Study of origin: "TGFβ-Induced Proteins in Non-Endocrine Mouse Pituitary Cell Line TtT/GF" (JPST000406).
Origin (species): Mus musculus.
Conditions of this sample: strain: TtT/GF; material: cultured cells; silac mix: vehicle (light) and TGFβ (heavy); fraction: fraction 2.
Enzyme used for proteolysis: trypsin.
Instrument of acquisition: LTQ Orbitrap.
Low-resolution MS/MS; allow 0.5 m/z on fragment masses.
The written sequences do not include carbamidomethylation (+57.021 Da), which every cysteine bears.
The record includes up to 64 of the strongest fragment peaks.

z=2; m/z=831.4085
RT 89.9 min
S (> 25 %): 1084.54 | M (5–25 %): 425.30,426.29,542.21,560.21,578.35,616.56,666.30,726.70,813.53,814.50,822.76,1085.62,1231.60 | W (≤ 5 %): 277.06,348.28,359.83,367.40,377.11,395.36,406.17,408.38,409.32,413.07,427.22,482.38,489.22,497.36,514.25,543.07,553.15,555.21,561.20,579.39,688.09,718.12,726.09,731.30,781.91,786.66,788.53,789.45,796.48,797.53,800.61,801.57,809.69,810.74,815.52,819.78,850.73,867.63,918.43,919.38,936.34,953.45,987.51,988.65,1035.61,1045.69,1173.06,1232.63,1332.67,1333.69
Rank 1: EAETFPFNPFDLTK(+6) - 0.99
Formula: C72[13C]6H110N16O24; Calculated monoisotopic mass: 1660.8080 Da; Mass error: -3.3 ppm; Bonds covered: 4 of 13; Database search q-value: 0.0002; Organism: Mus musculus; Order not shown by the fragments: E1-E3, P6-N8, P9-K14
Peaks accounted for: 560.21 -> b5-18, 561.20 -> b5-18 13C, 578.35 -> b5, 579.39 -> b5 13C, 616.56 -> y10^2, 726.70 -> y6, 822.76 -> parent-18^2, 918.43 -> b8-18, 919.38 -> b8-17, 1084.54 -> y9, 1085.62 -> y9 13C, 1231.60 -> y10, 1232.63 -> y10 13C, 1332.67 -> y11, 1333.69 -> y11 13C